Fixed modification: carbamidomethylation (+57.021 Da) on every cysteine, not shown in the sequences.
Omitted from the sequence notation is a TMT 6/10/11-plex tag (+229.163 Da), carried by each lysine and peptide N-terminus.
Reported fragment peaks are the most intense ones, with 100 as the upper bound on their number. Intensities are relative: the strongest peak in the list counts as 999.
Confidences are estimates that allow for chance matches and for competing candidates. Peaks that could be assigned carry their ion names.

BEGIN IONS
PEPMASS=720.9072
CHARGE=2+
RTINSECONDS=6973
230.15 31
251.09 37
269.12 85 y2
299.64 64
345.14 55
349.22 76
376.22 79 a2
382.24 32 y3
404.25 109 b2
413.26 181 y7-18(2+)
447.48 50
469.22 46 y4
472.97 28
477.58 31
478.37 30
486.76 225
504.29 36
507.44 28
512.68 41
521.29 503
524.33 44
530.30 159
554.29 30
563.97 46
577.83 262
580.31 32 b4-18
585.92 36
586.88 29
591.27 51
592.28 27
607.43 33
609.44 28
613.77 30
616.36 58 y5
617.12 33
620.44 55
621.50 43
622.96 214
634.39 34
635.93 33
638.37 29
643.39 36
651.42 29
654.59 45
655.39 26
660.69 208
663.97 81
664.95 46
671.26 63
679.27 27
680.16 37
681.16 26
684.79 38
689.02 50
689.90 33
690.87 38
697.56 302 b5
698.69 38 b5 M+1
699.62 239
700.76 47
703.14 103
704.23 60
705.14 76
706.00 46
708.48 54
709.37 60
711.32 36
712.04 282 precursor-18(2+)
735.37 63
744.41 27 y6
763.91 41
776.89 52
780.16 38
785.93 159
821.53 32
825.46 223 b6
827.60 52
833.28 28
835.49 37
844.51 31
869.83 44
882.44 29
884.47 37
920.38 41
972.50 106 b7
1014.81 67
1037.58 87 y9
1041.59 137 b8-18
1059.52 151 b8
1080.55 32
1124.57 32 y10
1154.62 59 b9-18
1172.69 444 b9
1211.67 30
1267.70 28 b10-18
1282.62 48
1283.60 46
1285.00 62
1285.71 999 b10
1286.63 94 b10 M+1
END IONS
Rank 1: SSPPVQFSLLH
ID confidence: almost certain
Alternatives: none found
Error: +1.6 ppm; Explained intensity: 42%; Organism: Homo sapiens; Peptide ends: one end was not made by the enzyme; Stretches of unproven order: P3-V5

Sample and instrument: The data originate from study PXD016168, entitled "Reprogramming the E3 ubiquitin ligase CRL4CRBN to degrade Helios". Sample species: Homo sapiens. The protease used was trypsin. Which instrument and fragmentation? Orbitrap Fusion Lumos and CID. Fragment m/z values are accurate only to about 0.5.